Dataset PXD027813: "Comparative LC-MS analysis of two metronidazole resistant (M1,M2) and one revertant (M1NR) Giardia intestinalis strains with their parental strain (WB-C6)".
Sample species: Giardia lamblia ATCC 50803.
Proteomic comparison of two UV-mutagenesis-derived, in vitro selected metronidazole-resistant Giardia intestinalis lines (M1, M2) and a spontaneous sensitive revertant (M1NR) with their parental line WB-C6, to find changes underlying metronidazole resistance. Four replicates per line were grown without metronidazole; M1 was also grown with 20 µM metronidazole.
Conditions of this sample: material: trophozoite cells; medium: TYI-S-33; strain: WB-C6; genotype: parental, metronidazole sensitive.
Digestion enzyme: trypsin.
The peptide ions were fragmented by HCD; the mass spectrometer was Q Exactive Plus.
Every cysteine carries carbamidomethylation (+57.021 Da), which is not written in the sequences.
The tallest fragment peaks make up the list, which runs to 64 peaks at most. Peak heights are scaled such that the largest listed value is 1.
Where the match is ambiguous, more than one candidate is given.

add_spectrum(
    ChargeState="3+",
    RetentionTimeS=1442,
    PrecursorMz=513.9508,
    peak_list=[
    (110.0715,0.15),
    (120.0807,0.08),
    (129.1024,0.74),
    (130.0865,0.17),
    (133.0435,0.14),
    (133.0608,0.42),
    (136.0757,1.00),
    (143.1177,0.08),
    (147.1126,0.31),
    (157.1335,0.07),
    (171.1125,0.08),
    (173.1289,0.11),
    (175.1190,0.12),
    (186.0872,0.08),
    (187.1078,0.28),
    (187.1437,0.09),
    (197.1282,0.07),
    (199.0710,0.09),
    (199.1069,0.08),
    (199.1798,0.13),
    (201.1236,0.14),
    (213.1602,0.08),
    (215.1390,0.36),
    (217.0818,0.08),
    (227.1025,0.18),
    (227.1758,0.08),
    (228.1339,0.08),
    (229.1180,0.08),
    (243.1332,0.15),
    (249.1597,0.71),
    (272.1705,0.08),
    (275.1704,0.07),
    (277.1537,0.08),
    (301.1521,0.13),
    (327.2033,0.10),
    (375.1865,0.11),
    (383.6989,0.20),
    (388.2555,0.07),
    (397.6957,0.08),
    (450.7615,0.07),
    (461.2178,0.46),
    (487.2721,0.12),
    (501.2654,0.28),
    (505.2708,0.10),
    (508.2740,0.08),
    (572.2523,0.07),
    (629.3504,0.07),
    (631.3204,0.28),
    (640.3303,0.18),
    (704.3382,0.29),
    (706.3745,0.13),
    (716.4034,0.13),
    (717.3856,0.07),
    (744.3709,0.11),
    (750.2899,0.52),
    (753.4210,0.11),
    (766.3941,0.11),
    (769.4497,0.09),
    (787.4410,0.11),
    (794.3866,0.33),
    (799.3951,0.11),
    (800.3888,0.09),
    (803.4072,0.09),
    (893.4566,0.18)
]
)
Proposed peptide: KPEVADLASKPEQK
Probability: 99%
Modifications: none
Monoisotopic mass: 1538.8304 Da
Precursor error: +0.1 ppm
Matched intensity: 21%
Backbone bonds with an ion: 7 of 13
Protein match: Uncharacterized protein (GL50803_004266, A8BUI2)
Protein positions: 1044-1057
Protein's organism: Giardia intestinalis
Order not shown by the fragments: P2-A5, A8-K10, P11-E12
Assigned peaks: 129.1024 [y1-H2O+], 147.1126 [y1+], 501.2654 [y4+], 640.3303 [b6+], 130.0865 [y1-NH3+], 706.3745 [y13++], 787.4410 [y7+], 753.4210 [b7+], 327.2033 [a3+], 508.2740 [y9++], 275.1704 [y2+], 450.7615 [y8++]